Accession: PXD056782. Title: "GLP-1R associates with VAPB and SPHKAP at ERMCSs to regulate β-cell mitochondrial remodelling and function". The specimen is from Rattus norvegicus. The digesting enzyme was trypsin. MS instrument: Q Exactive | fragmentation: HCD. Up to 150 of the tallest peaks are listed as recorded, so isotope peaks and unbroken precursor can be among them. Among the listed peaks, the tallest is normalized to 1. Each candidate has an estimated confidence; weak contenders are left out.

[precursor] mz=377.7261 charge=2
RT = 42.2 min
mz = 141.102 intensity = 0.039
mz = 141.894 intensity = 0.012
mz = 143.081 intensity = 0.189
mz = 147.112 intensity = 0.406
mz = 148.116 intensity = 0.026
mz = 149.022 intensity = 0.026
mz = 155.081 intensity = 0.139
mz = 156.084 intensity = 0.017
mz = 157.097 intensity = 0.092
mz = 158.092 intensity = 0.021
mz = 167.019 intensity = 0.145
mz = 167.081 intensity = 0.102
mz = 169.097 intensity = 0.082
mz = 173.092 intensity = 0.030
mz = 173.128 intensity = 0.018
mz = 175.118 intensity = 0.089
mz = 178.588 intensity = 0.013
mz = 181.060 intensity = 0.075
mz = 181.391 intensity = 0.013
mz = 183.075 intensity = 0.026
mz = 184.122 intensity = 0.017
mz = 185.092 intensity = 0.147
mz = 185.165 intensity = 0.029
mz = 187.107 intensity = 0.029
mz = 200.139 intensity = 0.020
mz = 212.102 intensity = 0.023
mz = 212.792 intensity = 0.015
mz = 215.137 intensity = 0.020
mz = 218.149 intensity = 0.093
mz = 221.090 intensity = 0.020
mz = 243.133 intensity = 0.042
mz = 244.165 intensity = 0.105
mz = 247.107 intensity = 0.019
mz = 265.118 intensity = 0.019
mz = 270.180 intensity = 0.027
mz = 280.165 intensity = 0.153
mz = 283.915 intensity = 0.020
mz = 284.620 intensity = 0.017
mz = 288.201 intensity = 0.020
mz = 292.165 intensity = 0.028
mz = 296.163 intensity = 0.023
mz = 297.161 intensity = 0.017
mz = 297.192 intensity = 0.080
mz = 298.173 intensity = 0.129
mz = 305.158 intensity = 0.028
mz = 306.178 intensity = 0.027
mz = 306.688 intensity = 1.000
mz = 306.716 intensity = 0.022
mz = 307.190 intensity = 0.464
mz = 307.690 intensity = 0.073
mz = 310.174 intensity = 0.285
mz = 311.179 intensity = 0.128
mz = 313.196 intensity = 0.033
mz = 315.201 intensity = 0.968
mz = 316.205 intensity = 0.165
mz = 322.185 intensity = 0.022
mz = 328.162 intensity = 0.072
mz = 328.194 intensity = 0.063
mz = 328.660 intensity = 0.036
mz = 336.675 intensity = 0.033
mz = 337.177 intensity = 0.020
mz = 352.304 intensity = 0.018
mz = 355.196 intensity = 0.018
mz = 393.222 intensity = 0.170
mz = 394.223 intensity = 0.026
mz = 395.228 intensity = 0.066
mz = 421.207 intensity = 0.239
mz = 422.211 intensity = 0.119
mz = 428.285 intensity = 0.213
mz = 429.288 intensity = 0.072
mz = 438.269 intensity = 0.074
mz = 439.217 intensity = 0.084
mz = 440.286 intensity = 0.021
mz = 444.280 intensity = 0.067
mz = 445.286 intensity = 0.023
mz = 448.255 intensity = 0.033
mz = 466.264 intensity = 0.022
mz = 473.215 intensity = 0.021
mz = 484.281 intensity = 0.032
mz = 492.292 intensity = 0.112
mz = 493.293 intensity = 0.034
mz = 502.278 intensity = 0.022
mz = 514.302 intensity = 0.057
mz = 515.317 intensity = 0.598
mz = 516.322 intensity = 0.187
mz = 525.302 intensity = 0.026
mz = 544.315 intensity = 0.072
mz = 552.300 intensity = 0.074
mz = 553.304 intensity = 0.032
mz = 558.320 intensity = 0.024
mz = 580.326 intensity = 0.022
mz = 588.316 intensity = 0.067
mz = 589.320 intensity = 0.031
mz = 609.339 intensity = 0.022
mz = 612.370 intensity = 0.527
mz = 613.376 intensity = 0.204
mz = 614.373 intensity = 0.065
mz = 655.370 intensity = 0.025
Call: AAPSLPAK
Posterior probability: 99%
Elemental formula: C34H59N9O10 | Monoisotopic mass: 753.4385 Da | Matched intensity: 63% | Bonds covered: 6 of 7 | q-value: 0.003 | Organism: Rattus norvegicus | Neutral mass: 753.438 Da | Order taken from the database: none
Fragment assignments: 306.69 = y6^2 | 315.20 = y3 | 515.32 = y5 | 612.37 = y6 | 307.19 = y6^2+i | 147.11 = y1 | 428.29 = y4 | 613.38 = y6+i | 143.08 = b2 | 516.32 = y5+i | 316.21 = y3+i | 185.09 = int. PS | 298.17 = y3-17 | 167.08 = int. PS-18 | 218.15 = y2 | 157.10 = int. PS-28 | 169.10 = int. AP | 297.19 = y3-18 | 307.69 = y6^2+2i | 429.29 = y4+i | 395.23 = int. PSLP | 614.37 = y6+2i | 141.10 = int. AP-28 | 148.12 = y1+i | 466.26 = int. PSLPA | 200.14 = y2-18